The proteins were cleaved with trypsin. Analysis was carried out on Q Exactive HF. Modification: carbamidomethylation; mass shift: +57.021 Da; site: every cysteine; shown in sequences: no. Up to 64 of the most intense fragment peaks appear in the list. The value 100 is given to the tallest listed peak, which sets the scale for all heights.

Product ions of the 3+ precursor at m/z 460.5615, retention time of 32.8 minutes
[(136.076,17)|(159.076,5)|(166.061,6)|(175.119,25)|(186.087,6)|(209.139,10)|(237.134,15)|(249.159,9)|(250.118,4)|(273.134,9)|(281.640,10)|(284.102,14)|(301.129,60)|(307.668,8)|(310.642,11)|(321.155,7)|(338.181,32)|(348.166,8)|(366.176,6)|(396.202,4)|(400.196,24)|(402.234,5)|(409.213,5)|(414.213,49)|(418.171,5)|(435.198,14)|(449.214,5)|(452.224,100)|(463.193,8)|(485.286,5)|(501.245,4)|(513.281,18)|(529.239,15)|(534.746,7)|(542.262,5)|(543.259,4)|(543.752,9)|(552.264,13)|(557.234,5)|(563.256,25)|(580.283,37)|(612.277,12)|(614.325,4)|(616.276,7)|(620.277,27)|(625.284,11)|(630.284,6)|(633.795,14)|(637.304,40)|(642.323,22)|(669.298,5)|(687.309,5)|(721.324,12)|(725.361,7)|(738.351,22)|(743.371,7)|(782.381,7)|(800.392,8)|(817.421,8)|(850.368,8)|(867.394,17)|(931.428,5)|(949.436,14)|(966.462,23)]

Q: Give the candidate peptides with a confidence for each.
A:
#1 IYHVETGQNYR - 99%

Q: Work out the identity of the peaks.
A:
mz,ion
452.224,y3
301.129,internal-YH
414.213,b3
637.304,y5
580.283,y4
338.181,y2
620.277,y5-NH3
563.256,y4-NH3
175.119,y1
400.196,internal-YHV
966.462,y8
738.351,y6
642.323,b5
513.281,b4
136.076,imm(Y)
867.394,y7
529.239,internal-YHVE
237.134,internal-HV
633.795,y10++
949.436,y8-NH3
435.198,y3-NH3
552.264,y9++
721.324,y6-NH3
310.642,y5-NH3++
625.284,y10-NH3++
209.139,internal-HV-CO
249.159,a2
273.134,internal-YH-CO
543.752,y9-NH3++
850.368,y7-NH3
800.392,b7
348.166,internal-HVE-H2O
463.193,internal-GQNY
782.381,b7-H2O
725.361,b6-H2O
743.371,b6
321.155,y2-NH3
366.176,internal-HVE
186.087,internal-GQ
159.076,internal-TG
485.286,a4
396.202,b3-H2O
543.259,y9-H2O++
614.325,a5